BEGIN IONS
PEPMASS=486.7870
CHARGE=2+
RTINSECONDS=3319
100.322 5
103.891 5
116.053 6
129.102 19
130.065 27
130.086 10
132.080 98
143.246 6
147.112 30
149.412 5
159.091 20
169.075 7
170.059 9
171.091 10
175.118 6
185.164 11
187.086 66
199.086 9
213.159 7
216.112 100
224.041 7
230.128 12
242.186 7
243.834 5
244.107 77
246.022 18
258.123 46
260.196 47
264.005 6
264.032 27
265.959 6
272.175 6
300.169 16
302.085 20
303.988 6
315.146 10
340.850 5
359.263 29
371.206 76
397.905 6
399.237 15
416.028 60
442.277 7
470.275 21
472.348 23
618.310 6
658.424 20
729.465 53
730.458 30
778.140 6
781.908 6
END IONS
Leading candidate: GWAWLVLK, 0.99
Chemical formula: C50H73N11O9 | Calculated mass: 971.5593 Da | Intensity explained: 49% | Backbone bonds with an ion: 6 of 7 | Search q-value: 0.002 | Cleavage: one end was not made by the enzyme
Marked peaks: 147.112 is y1; 260.196 is y2; 359.263 is y3; 472.348 is y4; 658.424 is y5; 729.465 is y6; 244.107 is b2; 315.146 is b3; 129.102 is y1-H2O; 130.086 is y1-NH3; 242.186 is y2-H2O; 216.112 is a2; 371.206 is int AWL; 399.237 is int WLV; 470.275 is int AWLV; 159.091 is imm(W)

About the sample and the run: The peptides come from proteins digested with trypsin. For these measurements the instrument was Q Exactive HF.